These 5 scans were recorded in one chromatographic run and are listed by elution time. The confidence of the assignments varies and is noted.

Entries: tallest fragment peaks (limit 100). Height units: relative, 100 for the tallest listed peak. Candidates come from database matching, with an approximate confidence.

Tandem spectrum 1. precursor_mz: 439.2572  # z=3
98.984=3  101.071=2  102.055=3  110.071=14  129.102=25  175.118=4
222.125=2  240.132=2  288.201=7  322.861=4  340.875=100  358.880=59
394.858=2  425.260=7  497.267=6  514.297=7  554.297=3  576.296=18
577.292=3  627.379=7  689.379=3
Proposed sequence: KATVNLLGDEKK 0.90
Monoisotopic mass: 1314.7507 Da | Backbone bonds with an ion: 3 of 11 | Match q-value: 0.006
Assigned peaks: Imm-E at 102.055; y1-H2O at 129.102; b5-NH3 at 497.267; b5 at 514.297; y5 at 576.296; b6 at 627.379; y6 at 689.379

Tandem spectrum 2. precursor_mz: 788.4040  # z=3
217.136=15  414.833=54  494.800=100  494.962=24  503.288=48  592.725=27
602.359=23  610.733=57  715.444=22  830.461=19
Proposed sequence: MLPTIIADNAGYDSADLVSQLR 0.60
Assigned peaks: a2 at 217.136; y4 at 503.288; y5 at 602.359; y6 at 715.444; y7 at 830.461

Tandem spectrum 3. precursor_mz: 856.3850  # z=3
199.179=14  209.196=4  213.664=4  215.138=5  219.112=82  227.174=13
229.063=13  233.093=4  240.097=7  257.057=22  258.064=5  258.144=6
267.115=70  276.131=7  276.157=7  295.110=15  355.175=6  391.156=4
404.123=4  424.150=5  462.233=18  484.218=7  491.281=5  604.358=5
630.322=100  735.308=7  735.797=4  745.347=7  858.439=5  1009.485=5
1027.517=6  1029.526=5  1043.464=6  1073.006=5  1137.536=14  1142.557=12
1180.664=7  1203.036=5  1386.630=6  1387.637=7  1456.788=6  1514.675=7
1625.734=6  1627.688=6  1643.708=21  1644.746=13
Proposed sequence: YMEQEDDWDRDLLLDPAWEK 0.90
Monoisotopic mass: 2566.1322 Da | Backbone bonds with an ion: 7 of 19 | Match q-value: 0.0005
Assigned peaks: y2-H2O at 258.144; a2 at 267.115; y2 at 276.157; b2 at 295.110; internal PAW at 355.175; b3 at 424.150; y3 at 462.233; internal PAWE at 484.218; y5 at 630.322; y6 at 745.347; y7 at 858.439

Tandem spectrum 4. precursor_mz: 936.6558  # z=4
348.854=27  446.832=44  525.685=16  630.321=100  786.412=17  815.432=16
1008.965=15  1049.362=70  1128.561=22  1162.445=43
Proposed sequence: (ac)-M(ox)DHYDSQNIYM(ox)QQEDDWDRDLLLDPAWEK 0.60
Assigned peaks: y5 at 630.321; b8 at 1049.362; b9 at 1162.445

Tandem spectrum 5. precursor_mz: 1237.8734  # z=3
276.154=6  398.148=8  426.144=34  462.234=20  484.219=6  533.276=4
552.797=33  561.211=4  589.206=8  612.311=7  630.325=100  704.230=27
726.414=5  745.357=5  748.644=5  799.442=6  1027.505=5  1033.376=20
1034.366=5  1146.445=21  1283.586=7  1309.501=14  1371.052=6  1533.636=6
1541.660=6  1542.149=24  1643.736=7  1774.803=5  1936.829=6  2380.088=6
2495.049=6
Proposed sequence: (ac)-MDHYDSQNIYMQQEDDWDRDLLLDPAWEK 0.90
Monoisotopic mass: 3710.5930 Da | Backbone bonds with an ion: 12 of 28 | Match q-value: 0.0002
Assigned peaks: y2 at 276.154; a3 at 398.148; b3 at 426.144; y3 at 462.234; internal PAWE at 484.219; y4 at 533.276; a4 at 561.211; b4 at 589.206; y5-H2O at 612.311; y5 at 630.325; b5 at 704.230; y6 at 745.357; b8 at 1033.376; b9 at 1146.445; y20²⁺ at 1283.586; b10 at 1309.501; b21²⁺ at 1371.052; b24²⁺ at 1541.660; y26²⁺ at 1643.736

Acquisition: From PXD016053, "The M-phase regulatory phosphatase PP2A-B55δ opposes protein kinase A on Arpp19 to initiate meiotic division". The sample comes from Xenopus laevis. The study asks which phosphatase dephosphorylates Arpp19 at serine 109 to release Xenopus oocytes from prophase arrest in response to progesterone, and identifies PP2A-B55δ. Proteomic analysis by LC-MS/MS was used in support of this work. The digest was prepared with trypsin. Note that the instrument was Q Exactive Plus.